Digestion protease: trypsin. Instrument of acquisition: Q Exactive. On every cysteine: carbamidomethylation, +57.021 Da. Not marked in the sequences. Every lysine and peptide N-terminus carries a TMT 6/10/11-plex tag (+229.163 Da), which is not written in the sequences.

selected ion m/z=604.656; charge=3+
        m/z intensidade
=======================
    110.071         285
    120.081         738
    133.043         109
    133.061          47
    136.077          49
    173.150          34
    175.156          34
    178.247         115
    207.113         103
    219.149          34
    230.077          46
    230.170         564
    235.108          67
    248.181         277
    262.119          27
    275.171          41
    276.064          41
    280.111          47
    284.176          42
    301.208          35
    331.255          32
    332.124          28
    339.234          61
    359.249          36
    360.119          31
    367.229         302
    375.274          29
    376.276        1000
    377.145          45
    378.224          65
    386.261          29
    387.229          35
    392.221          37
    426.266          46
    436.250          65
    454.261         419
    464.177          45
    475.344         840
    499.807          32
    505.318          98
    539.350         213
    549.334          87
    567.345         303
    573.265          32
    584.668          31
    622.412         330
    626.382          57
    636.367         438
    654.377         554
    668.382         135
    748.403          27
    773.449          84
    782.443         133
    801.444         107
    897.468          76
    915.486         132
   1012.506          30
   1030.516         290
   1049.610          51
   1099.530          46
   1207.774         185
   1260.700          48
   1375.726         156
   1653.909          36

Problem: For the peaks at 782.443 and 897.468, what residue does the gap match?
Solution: For a gap of 115.025, the match is aspartate (D), with residue mass 115.027.

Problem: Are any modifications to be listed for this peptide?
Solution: None to report.

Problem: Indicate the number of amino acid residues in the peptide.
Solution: Its length is 11 residues.

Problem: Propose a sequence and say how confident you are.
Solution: HSLSFNDCFVK, 0.99

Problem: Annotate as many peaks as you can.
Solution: imm H at 110.071 | imm F at 120.081 | imm C(cam) at 133.043 | SF-CO internal at 207.113 | ND internal at 230.077 | cleaved tag at 230.170 | SF internal at 235.108 | FN internal at 262.119 | b3-H2O(2+) at 275.171 | DC internal at 276.064 | b3(2+) at 284.176 | a1 at 339.234 | y1-NH3 at 359.249 | b1 at 367.229 | y1 at 376.276 | FND internal at 377.145 | b5-H2O(2+) at 392.221 | a2 at 426.266 | b2-H2O at 436.250 | b2 at 454.261 | SFND internal at 464.177 | y2 at 475.344 | a3 at 539.350 | b3-H2O at 549.334 | b3 at 567.345 | y3 at 622.412 | a4 at 626.382 | b4-H2O at 636.367 | b4 at 654.377 | a5 at 773.449 | y4 at 782.443 | b5 at 801.444 | y5 at 897.468 | b6 at 915.486 | b7-H2O at 1012.506 | b7 at 1030.516